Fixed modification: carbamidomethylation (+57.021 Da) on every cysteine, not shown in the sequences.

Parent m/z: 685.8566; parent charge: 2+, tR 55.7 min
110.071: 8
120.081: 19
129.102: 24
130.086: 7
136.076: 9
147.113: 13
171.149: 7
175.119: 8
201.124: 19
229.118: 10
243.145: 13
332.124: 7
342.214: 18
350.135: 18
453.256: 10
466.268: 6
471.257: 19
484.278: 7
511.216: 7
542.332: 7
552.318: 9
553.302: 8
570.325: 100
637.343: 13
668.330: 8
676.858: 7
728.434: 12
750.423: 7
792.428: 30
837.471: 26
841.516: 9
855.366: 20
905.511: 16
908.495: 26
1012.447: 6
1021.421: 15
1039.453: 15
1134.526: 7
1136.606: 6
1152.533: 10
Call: FSDLASIYNGRK, 0.99
Modifications: none
Molecular formula: C61H95N17O19
Intensity explained: 27%
Stretches of unproven order: F1-S2, A5-S6, Y8-R11
Ions assigned:
120.081,imm(F)
129.102,y1-H2O
130.086,y1-NH3
136.076,imm(Y)
147.113,y1
332.124,b3-H2O
350.135,b3
637.343,y5
676.858,p-H2O²⁺
750.423,y6
908.495,y8
1136.606,y10
Probable second peptide in the scan: VVEHECTPSILGM[+15.9949]VDKVK (3+, m/z 686.35): y7 792.428, b7 855.366, y8 905.511, b9 1039.453, b10 1152.533

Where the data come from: Proteins were subjected to digestion with trypsin. Instrument: Orbitrap Exploris 480; fragmentation: HCD.